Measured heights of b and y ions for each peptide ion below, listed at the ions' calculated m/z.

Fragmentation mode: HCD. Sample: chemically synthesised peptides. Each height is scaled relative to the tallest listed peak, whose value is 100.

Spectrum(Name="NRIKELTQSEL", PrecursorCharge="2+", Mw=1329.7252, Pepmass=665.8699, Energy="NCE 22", peakList={384.235: (6, "b3"), 476.235: (7, "y4"), 492.285: (10, "b8^2"), 512.330: (9, "b4"), 535.801: (18, "b9^2"), 577.283: (12, "y5"), 600.323: (100, "b10^2"), 754.457: (11, "b6"), 819.409: (8, "y7"), 855.505: (8, "b7"), 983.563: (8, "b8")})

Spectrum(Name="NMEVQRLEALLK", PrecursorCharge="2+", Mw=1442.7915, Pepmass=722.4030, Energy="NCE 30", peakList={147.113: (76, "y1"), 246.091: (31, "b2"), 260.197: (73, "y2"), 373.281: (17, "y3"), 375.133: (21, "b3"), 379.684: (3, "b6^2"), 436.226: (2, "b7^2"), 444.318: (27, "y4"), 474.202: (6, "b4"), 500.748: (21, "b8^2"), 535.340: (14, "y9^2"), 536.266: (54, "b9^2"), 573.361: (6, "y5"), 592.808: (15, "b10^2"), 599.861: (11, "y10^2"), 649.350: (4, "b11^2"), 665.382: (12, "y11^2"), 686.445: (4, "y6"), 758.361: (6, "b6"), 842.546: (6, "y7"), 871.445: (8, "b7"), 970.604: (14, "y8"), 1000.488: (35, "b8"), 1069.673: (14, "y9"), 1071.525: (57, "b9"), 1184.609: (100, "b10"), 1198.715: (19, "y10"), 1297.693: (57, "b11")})

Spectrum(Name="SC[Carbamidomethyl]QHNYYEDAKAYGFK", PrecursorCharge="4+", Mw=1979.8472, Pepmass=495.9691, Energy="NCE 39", peakList={147.113: (64, "y1"), 248.070: (15, "b2"), 257.097: (3, "b4^2"), 294.181: (26, "y2"), 351.203: (44, "y3"), 357.203: (12, "y6^2"), 392.721: (21, "y7^2"), 450.235: (8, "y8^2"), 513.187: (11, "b4"), 514.266: (44, "y4"), 514.756: (8, "y9^2"), 585.303: (100, "y5"), 596.288: (7, "y10^2"), 627.230: (17, "b5"), 713.398: (20, "y6"), 784.435: (17, "y7"), 790.294: (17, "b6"), 899.462: (15, "y8"), 1028.505: (10, "y9"), 1191.568: (3, "y10")})